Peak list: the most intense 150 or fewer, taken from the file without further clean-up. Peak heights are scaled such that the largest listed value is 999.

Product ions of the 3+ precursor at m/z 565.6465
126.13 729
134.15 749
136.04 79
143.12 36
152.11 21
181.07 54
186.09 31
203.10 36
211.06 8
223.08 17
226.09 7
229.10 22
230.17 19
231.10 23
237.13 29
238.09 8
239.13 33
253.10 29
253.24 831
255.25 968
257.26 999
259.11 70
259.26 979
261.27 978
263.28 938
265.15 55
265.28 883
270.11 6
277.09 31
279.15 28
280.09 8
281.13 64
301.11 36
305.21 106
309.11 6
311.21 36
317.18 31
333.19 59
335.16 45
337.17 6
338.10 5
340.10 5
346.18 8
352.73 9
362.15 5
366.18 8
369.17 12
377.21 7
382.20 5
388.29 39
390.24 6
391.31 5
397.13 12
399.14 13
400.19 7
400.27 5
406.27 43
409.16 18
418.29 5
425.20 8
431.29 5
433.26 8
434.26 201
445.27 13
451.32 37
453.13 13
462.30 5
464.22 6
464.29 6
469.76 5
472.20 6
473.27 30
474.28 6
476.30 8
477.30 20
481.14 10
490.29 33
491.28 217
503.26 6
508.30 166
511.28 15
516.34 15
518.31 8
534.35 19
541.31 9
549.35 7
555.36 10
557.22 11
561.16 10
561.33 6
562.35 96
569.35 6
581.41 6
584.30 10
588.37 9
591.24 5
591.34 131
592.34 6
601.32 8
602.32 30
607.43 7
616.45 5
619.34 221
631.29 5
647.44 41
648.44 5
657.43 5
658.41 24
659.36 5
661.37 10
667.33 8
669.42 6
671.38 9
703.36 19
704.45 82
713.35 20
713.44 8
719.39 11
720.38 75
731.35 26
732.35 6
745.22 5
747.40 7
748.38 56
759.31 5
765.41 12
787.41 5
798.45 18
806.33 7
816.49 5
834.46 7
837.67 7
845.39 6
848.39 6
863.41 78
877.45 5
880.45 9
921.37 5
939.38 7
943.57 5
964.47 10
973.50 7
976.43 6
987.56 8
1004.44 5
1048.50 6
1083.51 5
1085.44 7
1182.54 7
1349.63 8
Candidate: [TMTpro]-EGQEDQGLT[Dehydrated]K[TMTpro] (confidence 40%)
Observed mass: 1693.918 Da
Peak identities: 451.32 is y1, 534.35 is y2, 647.44 is y3, 704.45 is y4, 352.73 is y4(2+), 474.28 is y6(2+), 434.26 is b1, 491.28 is b2, 619.34 is b3, 748.38 is b4, 863.41 is b5, 1048.50 is b7, 516.34 is y2-18, 473.27 is b2-18, 601.32 is b3-18, 731.35 is b4-17, 845.39 is b5-18, 406.27 is a1, 591.34 is a3, 720.38 is a4, 305.21 is cleaved tag, 126.13 is reporter ion, 134.15 is reporter ion, 592.34 is a3 isotope, 732.35 is b4-17 isotope

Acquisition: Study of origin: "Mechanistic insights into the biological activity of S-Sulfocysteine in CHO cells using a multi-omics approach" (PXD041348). Source organism: Cricetulus griseus. The sample: run type: fraction series; strain: CHO-K1 GS; material: cells; extract: tryptic peptides, high pH reversed-phase fraction; fraction: fraction 1. The protein sample was treated with trypsin for digestion. The spectra were recorded on timsTOF Pro.